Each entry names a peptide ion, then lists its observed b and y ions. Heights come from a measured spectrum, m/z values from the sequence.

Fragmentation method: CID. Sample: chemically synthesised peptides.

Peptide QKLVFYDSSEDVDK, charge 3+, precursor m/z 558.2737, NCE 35
185.626 2 b3(2+)
262.140 9 y2
308.694 4 b5(2+)
346.659 5 y6(2+)
361.208 11 y3
370.245 2 b3
390.226 54 b6(2+)
447.740 59 b7(2+)
469.313 12 b4
476.235 23 y4
491.256 23 b8(2+)
529.220 43 y9(2+)
534.772 23 b9(2+)
599.293 38 b10(2+)
602.754 29 y10(2+)
605.278 46 y5
616.382 18 b5
652.288 4 y11(2+)
656.806 9 b11(2+)
692.310 64 y6
706.341 5 b12(2+)
708.830 5 y12(2+)
763.854 20 b13(2+)
772.878 11 y13(2+)
779.342 100 y7
894.472 77 b7
1057.432 5 y9

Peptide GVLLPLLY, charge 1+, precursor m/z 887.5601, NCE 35
270.181 1 b3
295.165 4 y2
383.265 3 b4
480.318 6 b5
505.302 75 y4
593.402 33 b6
618.386 11 y5
706.486 100 b7
731.470 4 y6

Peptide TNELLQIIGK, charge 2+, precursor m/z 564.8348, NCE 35
204.134 38 y2
216.098 30 b2
317.218 26 y3
345.140 30 b3
430.302 36 y4
457.289 14 y8(2+)
458.225 30 b4
514.311 6 y9(2+)
558.361 45 y5
571.309 7 b5
671.445 100 y6
699.367 14 b6
784.529 66 y7
812.451 20 b7
913.572 88 y8
925.535 55 b8
982.557 7 b9

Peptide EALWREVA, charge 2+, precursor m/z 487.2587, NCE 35
189.123 3 y2
201.087 10 b2
314.171 6 b3
318.166 2 y3
328.679 1 b5(2+)
330.677 3 y5(2+)
387.219 15 y6(2+)
393.201 8 b6(2+)
422.737 5 y7(2+)
442.735 100 b7(2+)
474.267 33 y4
500.250 2 b4
656.352 2 b5
660.346 14 y5
773.430 12 y6
785.394 2 b6
844.468 2 y7
884.462 5 b7

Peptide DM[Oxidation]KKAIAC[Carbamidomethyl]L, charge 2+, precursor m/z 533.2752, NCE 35
263.070 9 b2
292.133 32 y2
363.170 14 y3
387.713 4 b7(2+)
391.165 2 b3
402.244 5 y7(2+)
467.728 42 b8(2+)
475.762 100 y8(2+)
476.254 84 y4
519.260 4 b4
547.291 2 y5
590.297 7 b5
675.386 19 y6
703.381 28 b6
774.418 23 b7
803.481 23 y7

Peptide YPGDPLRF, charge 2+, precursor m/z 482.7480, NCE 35
166.086 2 y1
261.123 9 b2
266.666 2 y4(2+)
318.145 5 b3
322.187 1 y2
400.208 10 b7(2+)
401.216 100 y7(2+)
433.172 35 b4
532.324 50 y4
647.351 4 y5
704.373 33 y6
799.410 2 b7
801.425 8 y7